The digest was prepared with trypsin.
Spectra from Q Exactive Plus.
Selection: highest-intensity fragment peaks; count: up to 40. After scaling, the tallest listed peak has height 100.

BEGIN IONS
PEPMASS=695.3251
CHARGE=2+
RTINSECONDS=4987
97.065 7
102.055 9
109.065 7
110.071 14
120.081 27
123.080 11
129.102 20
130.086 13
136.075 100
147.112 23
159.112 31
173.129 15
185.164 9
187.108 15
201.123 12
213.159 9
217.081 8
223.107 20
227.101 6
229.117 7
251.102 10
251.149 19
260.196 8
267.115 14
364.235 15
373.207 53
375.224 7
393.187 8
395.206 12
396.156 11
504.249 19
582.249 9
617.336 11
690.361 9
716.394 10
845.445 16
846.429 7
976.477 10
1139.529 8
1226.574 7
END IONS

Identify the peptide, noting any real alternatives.
1. YSYMEVIMPEK, probability 0.99

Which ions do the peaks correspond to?
147.112 (y1), 373.207 (y3), 504.249 (y4), 617.336 (y5), 716.394 (y6), 845.445 (y7), 976.477 (y8), 1139.529 (y9), 1226.574 (y10), 251.102 (b2), 129.102 (y1-H2O), 130.086 (y1-NH3), 396.156 (b3-H2O), 223.107 (a2), 185.164 (internal VI-CO), 201.123 (internal EV-CO), 213.159 (internal VI), 227.101 (internal PE), 229.117 (internal EV), 102.055 (imm. E), 136.075 (imm. Y)

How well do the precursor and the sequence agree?
The theoretical value, m/z 695.3251, yields a relative error of 0.0 ppm.

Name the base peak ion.
mz=136.075; ion=imm. Y; description=the immonium ion of tyrosine

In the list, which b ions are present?
b2.